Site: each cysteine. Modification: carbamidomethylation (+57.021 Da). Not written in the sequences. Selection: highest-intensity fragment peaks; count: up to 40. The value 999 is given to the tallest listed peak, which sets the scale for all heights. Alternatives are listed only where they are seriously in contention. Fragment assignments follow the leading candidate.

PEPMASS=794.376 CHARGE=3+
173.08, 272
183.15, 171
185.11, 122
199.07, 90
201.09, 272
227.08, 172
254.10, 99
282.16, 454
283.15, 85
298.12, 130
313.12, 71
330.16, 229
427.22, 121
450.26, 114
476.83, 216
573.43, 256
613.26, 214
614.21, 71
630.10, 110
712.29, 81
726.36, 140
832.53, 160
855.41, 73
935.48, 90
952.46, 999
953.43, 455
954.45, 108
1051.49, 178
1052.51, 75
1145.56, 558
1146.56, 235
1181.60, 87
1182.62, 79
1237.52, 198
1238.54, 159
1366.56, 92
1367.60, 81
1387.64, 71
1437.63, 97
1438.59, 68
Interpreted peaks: 952.46 -> y7, 953.43 -> y7 isotope, 173.08 -> a2, 201.09 -> b2, 476.83 -> y7^2+, 613.26 -> y4, 1237.52 -> y10, 1051.49 -> y8, 183.15 -> b2-H2O, 832.53 -> y14^2+, 1238.54 -> y10 isotope, 726.36 -> y5, 185.11 -> y1, 450.26 -> y3, 254.10 -> b3-H2O, 1437.63 -> y12, 1366.56 -> y11, 935.48 -> y7-NH3, 1367.60 -> y11 isotope, 1052.51 -> y8 isotope, 855.41 -> y6, 313.12 -> y2, 614.21 -> y4 isotope, 1438.59 -> y12 isotope
Best match: ISATEDTPEAEGEVPELYHQR(+10) (very high, 99%)
Mods: a heavy SILAC label on R21
Matched intensity: 61%
Cleavages seen: 13 of 20
Species: Homo sapiens
Neutral mass: 2380.106 Da
Order not shown by the fragments: I1-S2, A3-T7, P8-E9, G12-E13

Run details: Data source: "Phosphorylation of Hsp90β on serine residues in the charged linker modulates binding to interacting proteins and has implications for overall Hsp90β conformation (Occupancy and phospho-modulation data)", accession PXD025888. Species of origin: Homo sapiens. Acquired on Orbitrap Fusion. Fragments were measured at unit resolution, so match them within 0.5 m/z.